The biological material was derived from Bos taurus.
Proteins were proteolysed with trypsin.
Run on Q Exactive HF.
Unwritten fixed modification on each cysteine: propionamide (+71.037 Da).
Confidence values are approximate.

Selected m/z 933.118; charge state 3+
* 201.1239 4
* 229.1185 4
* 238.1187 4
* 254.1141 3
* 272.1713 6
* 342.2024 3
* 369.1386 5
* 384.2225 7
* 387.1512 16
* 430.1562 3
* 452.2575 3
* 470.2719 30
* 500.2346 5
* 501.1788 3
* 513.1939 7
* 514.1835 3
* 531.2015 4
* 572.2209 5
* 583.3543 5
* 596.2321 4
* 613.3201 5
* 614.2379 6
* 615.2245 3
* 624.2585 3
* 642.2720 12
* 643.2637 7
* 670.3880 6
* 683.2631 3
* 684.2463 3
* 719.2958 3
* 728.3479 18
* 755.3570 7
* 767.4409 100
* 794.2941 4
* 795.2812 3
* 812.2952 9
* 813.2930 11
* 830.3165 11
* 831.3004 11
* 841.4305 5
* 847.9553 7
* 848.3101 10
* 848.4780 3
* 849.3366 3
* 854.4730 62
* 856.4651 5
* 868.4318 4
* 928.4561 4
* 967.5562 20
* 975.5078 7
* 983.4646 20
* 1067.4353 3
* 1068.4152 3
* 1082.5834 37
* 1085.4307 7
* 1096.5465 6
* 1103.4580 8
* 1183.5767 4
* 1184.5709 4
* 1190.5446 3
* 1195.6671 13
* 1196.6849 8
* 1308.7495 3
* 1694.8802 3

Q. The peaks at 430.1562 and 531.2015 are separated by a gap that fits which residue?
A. The spacing of 101.0453 matches threonine (T), whose residue mass is 101.0477.

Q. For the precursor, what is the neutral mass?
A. The calculation (m/z − 1.00728) × 3 returns 2796.332 Da.

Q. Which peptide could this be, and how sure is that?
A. EDANTTSEPSAPSSDLLDLSPSLPTPR [secure]

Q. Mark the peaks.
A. 201.12 -> internal LS | 229.12 -> internal DL | 272.17 -> y(2) | 342.20 -> internal DLL | 384.22 -> y(7)^2+ | 387.15 -> internal PSSD | 430.16 -> b(4) | 452.26 -> y(4)-18 | 470.27 -> y(4) | 500.23 -> internal PSSDL | 513.19 -> b(5)-18 | 531.20 -> b(5) | 583.35 -> y(5) | 613.32 -> internal PSSDLL | 614.24 -> b(6)-18 | 615.22 -> b(6)-17 | 670.39 -> y(6) | 767.44 -> y(7) | 830.32 -> b(8)-18 | 831.30 -> b(8)-17 | 847.96 -> y(16)^2+ | 854.47 -> y(8) | 967.56 -> y(9) | 975.51 -> y(19)^2+ | 1082.58 -> y(10) | 1085.43 -> b(11)-18 | 1195.67 -> y(11) | 1308.75 -> y(12) | 1694.88 -> y(16)

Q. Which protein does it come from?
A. Target of myb1 like 1 membrane trafficking protein (TOM1L1, F1MY58), residues 438 to 464.